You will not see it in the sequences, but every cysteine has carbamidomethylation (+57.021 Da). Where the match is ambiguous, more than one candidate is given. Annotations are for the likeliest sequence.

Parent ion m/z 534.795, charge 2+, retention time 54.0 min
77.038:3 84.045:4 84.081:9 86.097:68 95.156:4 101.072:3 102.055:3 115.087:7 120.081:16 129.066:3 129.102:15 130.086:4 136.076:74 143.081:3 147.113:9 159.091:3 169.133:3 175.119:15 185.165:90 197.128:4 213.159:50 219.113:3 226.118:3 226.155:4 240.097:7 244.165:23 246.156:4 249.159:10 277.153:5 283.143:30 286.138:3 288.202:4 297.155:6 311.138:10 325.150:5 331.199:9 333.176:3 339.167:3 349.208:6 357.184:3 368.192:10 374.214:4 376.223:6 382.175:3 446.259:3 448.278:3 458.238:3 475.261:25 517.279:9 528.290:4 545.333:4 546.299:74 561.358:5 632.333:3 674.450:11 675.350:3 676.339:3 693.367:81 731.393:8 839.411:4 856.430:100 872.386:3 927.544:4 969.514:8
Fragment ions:
- y1 +R, 175.119
- y2 +A, 246.156
- y3 +Q, 374.214
- y4 +T, 475.261
- y5 +A, 546.299
- y6 +F, 693.367
- y7 +Y, 856.430
- y8 +L, 969.514
- b2 +VL, 213.159
- b3 +Y, 376.223
- y3-NH3, 357.184
- y4-NH3, 458.238
- y5-H2O, 528.290
- y6-H2O, 675.350
- y6-NH3, 676.339
- y7-NH3, 839.411
- a2, 185.165
- int FA, 219.113
- int LY-CO, 249.159
- int LY, 277.153
- int YF-CO, 283.143
- int YF, 311.138
- int YFA, 382.175
- Q-NH3 immonium, 84.045
- L/I immonium, 86.097
- Q immonium, 101.072
- F immonium, 120.081
- Y immonium, 136.076
Putative peptide: VLYFATQAR
Probability correct: 0.99
PTMs: none
Elemental formula: C50H77N13O13
Theoretical neutral mass: 1067.5764 Da
Bond coverage: 8 of 8
Protein match: Putative perosamine synthetase (PBR_0655, D8DZP8)
Precursor neutral mass: 1067.575 Da

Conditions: Organism(s): Segatella baroniae B14. Sample details: strain: B14; material: cells; medium: M2-B. Proteins were digested with trypsin. Fragmentation was carried out by HCD, with Q Exactive HF as the instrument.